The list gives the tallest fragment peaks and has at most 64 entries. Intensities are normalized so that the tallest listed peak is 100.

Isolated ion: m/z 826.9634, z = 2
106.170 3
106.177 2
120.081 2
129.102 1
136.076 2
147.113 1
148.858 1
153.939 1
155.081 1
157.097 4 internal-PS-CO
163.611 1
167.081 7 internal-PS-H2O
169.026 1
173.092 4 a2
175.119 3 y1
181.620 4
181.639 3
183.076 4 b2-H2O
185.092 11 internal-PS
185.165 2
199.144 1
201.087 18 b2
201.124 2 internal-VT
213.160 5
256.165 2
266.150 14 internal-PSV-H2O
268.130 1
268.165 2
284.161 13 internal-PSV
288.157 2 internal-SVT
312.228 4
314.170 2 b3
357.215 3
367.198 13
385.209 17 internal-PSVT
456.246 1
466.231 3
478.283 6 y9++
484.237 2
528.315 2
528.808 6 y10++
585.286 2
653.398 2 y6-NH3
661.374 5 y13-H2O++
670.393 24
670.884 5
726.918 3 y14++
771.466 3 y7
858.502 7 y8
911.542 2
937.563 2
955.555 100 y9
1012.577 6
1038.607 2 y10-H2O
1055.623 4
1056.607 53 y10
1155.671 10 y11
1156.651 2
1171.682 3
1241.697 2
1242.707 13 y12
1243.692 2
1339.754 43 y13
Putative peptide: EAIPSVTPSTPLTALR (99%)
Formula: C73H125N19O24
Monoisotopic mass: 1651.9145 Da
Share of listed intensity explained: 75%
Bond coverage: 9 of 15
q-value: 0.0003
Stretches of unproven order: E1-A2, T10-L15

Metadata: The specimen is from Arabidopsis thaliana. Peptides were produced with trypsin as the protease. Instrument: Orbitrap Fusion; fragmentation: HCD.